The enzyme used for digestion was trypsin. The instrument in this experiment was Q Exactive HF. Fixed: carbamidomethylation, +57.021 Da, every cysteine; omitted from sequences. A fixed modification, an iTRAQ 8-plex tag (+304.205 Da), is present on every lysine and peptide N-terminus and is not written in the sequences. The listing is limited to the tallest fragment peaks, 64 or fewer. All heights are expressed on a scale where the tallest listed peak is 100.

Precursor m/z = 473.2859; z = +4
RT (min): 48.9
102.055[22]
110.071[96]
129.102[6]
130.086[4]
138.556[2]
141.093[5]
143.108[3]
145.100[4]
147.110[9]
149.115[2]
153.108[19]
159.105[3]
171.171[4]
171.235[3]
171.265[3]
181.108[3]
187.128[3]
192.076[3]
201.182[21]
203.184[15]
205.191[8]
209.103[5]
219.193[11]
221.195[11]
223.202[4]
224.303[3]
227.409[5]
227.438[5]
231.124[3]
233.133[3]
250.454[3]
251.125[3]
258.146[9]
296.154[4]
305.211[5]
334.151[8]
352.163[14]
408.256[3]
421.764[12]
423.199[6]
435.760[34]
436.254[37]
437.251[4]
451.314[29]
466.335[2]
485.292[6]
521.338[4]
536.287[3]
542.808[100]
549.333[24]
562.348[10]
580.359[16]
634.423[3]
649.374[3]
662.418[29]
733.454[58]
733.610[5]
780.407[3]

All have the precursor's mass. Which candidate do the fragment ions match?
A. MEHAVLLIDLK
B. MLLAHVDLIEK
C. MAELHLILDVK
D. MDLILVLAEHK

B, peptide MLLAHVDLIEK. Number of matched b and y ions: 2 for A, 9 for B, 2 for C and 2 for D.

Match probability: 99%
Fragment matches: {"102.055": "immonium E", "110.071": "immonium H", "181.108": "internal AH-CO", "209.103": "internal AH", "305.211": "cleaved tag", "352.163": "internal HVD", "408.256": "a(1)", "423.199": "internal AHVD", "435.760": "b(5) 2+", "436.254": "b(1)", "451.314": "y(1)", "485.292": "b(6) 2+", "521.338": "a(2)", "542.808": "b(7) 2+", "549.333": "b(2)", "562.348": "y(2)-H2O", "580.359": "y(2)", "634.423": "a(3)", "662.418": "b(3)", "733.454": "b(4)"}